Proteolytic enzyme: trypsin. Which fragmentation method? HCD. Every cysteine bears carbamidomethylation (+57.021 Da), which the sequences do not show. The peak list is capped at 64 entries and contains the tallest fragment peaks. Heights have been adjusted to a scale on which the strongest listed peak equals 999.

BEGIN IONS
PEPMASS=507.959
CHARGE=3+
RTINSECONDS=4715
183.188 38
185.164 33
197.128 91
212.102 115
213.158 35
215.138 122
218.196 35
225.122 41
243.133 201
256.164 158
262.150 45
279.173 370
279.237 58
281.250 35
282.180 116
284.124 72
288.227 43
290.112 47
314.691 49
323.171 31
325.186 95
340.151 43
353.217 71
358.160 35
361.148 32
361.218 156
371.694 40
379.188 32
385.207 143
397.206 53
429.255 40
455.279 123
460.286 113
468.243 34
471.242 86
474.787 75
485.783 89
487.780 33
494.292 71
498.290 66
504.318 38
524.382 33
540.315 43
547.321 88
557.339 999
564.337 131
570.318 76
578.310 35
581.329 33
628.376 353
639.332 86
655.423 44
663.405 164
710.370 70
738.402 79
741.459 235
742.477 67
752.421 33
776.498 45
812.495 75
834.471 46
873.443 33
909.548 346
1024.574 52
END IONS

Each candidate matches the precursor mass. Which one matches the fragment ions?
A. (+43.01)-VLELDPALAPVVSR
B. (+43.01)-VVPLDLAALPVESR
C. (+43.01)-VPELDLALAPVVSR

Choice A ((+43.01)-VLELDPALAPVVSR).

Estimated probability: 0.99
Assignments: 197.128 int PV, 215.138 int LE-CO, 225.122 int LE-H2O, 243.133 int LE, 256.164 b2, 262.150 y2, 279.173 y5++, 282.180 int PAL, 284.124 int DPA, 314.691 y6++, 340.151 int ELD-H2O, 353.217 int PALA, 358.160 int ELD, 361.218 y3, 385.207 b3, 397.206 int LDPA, 455.279 y9++, 460.286 y4, 471.242 int LELD, 498.290 b4, 540.315 y5-NH3, 557.339 y5, 628.376 y6, 710.370 b6, 741.459 y7, 812.495 y8, 909.548 y9, 1024.574 y10